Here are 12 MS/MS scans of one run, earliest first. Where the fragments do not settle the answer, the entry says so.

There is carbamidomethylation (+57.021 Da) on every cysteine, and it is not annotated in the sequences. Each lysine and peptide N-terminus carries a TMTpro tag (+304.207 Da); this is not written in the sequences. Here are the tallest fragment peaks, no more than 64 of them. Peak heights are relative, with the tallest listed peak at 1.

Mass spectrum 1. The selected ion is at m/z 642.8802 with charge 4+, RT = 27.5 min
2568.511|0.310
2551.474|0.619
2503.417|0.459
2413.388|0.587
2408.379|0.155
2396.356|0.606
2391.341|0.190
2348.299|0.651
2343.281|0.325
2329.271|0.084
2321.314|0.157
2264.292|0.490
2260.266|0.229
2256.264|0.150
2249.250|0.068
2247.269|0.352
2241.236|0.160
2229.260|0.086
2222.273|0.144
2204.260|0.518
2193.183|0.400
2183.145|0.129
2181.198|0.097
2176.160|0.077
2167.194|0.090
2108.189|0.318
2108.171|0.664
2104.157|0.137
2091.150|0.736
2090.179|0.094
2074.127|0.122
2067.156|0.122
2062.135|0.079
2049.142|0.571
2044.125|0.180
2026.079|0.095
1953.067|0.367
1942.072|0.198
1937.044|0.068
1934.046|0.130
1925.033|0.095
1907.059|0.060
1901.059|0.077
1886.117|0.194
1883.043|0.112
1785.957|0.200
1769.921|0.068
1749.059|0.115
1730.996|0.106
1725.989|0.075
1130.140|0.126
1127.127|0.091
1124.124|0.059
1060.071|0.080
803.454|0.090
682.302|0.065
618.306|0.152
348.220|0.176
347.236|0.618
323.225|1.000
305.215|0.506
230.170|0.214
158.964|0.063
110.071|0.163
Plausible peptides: unidentified
Measured neutral mass: 2567.492 Da

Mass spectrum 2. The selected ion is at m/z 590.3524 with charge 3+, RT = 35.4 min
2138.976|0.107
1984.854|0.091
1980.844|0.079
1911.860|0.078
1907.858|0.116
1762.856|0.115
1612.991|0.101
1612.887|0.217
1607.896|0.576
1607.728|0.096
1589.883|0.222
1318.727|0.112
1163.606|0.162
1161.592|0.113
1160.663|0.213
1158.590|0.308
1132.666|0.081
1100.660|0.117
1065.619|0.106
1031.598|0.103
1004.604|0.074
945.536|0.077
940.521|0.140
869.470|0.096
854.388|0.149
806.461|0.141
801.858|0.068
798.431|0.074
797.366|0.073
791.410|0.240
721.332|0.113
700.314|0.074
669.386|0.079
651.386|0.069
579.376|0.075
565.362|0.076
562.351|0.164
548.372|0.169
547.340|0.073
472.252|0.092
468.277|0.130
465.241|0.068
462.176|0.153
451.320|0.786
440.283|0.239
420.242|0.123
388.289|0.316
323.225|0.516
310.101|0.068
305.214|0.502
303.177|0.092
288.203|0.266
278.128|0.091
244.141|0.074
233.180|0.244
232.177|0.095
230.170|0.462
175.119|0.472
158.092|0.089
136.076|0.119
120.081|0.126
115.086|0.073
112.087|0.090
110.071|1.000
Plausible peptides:
  YKAMESK, 0.55
  YKAEMSK, 0.05
These differ by one swap of neighbours.
Measured neutral mass: 1768.035 Da
Matched peaks, assuming the first: 451.320: y1, 798.431: y4, 869.470: y5, 651.386: y6^2, 468.277: b1, 1318.727: b6, 440.283: a1, 136.076: imm Y, 305.214: cleaved tag

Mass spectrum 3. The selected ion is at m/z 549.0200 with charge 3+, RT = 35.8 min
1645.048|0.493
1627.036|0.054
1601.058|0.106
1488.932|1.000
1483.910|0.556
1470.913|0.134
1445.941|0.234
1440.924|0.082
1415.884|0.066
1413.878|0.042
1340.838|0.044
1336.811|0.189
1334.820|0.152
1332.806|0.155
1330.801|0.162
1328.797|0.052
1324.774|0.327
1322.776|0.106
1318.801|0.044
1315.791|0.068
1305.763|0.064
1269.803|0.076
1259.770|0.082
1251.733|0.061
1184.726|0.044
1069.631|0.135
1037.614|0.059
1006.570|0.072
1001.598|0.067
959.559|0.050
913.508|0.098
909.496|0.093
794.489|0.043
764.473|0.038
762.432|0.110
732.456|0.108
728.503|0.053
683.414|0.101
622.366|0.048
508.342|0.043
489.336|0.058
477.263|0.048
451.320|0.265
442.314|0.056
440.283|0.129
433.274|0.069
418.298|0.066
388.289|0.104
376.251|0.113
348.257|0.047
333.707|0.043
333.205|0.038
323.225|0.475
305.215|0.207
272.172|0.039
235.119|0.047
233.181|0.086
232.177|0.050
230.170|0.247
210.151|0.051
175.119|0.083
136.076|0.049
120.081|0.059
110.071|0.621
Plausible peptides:
  AISADKK, 0.35
  AIDASKK, 0.05
Different peptides fit this precursor.
Measured neutral mass: 1644.038 Da
Matched peaks, assuming the first: 451.320: y1, 442.314: y2^2, 1269.803: y6, 376.251: b1, 489.336: b2, 762.432: b5, 348.257: a1, 1645.048: precursor, 305.215: cleaved tag

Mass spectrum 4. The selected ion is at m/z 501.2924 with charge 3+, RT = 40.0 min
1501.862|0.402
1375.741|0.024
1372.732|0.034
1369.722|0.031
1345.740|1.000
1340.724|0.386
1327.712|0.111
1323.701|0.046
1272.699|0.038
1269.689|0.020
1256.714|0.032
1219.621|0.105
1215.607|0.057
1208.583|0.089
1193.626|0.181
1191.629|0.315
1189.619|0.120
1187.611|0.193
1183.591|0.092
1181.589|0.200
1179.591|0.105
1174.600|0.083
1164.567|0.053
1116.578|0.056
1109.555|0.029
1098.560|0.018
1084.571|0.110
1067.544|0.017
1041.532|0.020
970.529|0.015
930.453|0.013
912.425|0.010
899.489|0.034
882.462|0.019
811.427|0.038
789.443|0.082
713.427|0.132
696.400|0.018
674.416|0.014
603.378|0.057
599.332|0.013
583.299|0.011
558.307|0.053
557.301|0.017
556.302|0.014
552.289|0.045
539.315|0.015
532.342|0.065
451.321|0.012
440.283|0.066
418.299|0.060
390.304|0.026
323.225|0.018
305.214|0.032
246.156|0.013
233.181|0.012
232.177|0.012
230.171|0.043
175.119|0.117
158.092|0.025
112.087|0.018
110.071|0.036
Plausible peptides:
  ARAAGTRGAPGGR, 0.60
Measured neutral mass: 1500.855 Da
Matched peaks: 175.119: y1, 899.489: y10, 970.529: y11, 603.378: b3, 674.416: b4, 158.092: y1-NH3, 811.427: y9-NH3, 882.462: y10-NH3, 713.427: b5-H2O, 1501.862: precursor, 112.087: imm R-NH3, 305.214: cleaved tag

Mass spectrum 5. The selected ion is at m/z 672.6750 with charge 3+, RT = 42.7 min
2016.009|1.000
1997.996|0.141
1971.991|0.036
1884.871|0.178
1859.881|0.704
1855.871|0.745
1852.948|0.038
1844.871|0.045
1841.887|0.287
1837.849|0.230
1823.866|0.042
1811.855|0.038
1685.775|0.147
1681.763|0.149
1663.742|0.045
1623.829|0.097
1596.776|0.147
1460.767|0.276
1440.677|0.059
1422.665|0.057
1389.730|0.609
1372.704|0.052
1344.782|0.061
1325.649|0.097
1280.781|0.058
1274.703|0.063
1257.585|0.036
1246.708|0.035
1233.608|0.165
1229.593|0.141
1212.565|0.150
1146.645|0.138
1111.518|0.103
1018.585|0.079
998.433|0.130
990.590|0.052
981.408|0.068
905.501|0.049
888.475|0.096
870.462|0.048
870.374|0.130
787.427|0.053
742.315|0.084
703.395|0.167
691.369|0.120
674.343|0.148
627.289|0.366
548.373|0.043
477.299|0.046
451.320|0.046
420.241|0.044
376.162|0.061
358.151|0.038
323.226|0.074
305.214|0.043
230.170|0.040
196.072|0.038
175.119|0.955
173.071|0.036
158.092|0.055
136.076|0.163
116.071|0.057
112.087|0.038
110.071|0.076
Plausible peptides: unknown
Measured neutral mass: 2015.003 Da

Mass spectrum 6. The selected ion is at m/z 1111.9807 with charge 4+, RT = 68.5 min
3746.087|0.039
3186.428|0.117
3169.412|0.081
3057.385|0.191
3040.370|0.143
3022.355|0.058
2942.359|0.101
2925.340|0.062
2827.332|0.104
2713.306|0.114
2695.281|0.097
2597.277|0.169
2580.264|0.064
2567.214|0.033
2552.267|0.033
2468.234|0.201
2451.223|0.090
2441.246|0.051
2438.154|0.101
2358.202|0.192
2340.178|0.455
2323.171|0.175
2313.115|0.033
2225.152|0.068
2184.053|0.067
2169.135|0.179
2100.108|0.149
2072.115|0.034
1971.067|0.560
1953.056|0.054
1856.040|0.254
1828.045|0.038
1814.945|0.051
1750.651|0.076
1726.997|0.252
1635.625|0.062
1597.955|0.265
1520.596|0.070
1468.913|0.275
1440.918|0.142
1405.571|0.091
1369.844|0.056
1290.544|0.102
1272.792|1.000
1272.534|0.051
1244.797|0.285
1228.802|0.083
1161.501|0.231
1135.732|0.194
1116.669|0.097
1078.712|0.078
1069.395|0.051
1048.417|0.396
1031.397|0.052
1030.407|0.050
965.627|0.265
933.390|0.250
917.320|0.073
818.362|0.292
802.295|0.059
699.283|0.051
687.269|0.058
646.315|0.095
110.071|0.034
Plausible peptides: unassigned
Measured neutral mass: 4443.894 Da

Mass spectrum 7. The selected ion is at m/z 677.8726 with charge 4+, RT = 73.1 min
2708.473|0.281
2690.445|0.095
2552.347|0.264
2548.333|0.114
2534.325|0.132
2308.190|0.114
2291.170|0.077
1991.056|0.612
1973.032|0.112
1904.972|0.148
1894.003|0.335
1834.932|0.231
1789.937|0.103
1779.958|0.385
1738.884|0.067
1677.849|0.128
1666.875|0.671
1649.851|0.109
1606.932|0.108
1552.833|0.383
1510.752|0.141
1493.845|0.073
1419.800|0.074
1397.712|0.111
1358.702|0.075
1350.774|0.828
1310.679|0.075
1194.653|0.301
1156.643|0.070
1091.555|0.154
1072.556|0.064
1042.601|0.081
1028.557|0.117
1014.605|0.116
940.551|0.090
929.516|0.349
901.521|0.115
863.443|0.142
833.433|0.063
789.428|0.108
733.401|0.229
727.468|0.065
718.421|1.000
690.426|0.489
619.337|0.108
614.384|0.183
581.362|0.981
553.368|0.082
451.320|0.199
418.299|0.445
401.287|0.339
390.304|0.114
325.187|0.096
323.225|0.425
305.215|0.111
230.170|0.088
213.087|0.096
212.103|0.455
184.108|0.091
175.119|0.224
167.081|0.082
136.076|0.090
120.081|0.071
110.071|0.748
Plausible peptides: no reliable match
Measured neutral mass: 2707.461 Da

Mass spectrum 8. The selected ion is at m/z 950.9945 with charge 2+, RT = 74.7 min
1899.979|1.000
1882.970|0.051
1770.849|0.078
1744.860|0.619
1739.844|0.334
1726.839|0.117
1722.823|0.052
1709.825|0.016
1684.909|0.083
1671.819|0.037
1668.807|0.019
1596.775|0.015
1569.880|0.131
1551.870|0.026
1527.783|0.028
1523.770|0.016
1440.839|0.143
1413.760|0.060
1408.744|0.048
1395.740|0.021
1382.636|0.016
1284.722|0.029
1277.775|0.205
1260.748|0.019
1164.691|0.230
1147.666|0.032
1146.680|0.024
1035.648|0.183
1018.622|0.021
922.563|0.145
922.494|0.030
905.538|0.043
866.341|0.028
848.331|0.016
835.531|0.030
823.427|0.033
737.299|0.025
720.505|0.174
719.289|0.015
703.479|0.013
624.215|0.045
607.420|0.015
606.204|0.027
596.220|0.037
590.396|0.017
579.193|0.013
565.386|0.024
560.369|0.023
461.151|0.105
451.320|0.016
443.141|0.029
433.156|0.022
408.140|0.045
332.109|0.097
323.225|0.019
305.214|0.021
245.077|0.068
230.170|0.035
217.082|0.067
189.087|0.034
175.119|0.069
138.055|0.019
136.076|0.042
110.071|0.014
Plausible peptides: unidentified
Measured neutral mass: 1899.974 Da

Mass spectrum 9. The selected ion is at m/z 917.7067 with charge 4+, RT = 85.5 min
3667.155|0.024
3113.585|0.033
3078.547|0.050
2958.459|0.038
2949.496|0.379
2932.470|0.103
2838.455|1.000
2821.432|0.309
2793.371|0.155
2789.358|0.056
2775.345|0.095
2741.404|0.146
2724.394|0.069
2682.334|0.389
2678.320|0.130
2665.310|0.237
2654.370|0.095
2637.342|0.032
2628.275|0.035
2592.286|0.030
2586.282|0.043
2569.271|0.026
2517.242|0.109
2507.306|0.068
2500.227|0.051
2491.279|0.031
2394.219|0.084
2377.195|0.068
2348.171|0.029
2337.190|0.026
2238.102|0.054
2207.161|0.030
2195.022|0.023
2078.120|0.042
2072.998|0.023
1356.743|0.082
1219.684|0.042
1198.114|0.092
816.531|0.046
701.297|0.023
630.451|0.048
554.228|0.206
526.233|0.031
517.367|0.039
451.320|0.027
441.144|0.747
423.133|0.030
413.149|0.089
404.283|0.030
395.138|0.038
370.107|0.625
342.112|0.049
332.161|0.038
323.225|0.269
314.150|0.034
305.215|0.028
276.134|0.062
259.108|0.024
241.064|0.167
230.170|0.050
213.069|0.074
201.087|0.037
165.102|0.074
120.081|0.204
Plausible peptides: unassigned
Measured neutral mass: 3666.798 Da

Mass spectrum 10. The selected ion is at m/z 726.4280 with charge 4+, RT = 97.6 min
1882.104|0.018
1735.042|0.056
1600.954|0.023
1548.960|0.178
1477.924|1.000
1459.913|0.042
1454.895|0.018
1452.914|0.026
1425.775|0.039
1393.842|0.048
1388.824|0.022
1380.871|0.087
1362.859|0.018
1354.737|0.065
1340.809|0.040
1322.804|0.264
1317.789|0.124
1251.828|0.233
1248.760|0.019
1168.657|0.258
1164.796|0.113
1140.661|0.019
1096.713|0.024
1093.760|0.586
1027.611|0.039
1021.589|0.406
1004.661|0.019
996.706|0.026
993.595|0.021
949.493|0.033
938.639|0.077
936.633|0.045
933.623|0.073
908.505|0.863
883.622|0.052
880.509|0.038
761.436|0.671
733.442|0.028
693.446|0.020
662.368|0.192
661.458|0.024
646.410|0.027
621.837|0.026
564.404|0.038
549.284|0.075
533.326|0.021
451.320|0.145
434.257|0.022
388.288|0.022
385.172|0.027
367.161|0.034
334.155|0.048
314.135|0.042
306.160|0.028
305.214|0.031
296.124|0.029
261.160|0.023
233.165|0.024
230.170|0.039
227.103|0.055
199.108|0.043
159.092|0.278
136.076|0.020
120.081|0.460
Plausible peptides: no peptide assigned
Measured neutral mass: 2901.683 Da

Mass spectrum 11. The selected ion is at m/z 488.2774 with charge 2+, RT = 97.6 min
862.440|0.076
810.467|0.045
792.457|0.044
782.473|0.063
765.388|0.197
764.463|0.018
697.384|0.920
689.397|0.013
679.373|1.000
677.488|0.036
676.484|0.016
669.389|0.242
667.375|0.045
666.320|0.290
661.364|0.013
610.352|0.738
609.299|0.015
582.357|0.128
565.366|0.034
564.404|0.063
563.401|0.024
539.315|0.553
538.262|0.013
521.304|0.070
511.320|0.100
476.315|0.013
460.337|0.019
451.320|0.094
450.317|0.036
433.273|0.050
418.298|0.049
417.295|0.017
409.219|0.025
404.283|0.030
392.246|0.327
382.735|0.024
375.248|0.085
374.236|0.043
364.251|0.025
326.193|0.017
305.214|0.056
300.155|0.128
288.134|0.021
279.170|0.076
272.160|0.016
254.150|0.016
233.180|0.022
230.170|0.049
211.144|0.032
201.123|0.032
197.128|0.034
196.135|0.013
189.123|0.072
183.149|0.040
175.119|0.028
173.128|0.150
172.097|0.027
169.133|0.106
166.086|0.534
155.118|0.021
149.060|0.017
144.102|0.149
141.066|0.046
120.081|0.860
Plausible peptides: no reliable match
Measured neutral mass: 974.540 Da

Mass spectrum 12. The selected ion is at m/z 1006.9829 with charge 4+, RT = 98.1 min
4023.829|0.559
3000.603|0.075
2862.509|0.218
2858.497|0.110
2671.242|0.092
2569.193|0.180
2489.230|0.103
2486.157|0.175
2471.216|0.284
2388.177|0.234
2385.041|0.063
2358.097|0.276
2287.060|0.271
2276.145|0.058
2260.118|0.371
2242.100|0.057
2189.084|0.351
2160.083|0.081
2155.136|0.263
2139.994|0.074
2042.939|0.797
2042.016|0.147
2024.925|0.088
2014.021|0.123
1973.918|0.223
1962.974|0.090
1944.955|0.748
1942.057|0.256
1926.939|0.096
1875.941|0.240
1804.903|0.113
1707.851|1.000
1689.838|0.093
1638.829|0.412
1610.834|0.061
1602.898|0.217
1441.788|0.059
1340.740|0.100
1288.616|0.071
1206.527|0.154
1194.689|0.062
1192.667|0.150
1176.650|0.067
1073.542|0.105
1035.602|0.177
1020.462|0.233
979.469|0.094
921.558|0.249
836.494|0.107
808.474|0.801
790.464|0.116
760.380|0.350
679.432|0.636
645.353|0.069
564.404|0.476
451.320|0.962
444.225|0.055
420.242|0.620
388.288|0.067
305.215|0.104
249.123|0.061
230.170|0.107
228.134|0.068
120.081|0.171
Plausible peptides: no confident match
Measured neutral mass: 4023.902 Da

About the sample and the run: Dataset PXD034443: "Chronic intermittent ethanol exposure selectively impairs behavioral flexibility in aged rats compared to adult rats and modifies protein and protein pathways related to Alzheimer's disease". In terms of species, the sample is from Rattus norvegicus. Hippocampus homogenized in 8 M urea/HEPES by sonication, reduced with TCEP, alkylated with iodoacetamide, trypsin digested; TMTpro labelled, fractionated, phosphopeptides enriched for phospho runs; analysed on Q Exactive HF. Conditions of this sample: material: hippocampus; time: young adult (8 weeks old at start); tmt mix: ethanol gavage and water gavage rats; fraction: 14. Protease: trypsin. Acquired on Q Exactive HF.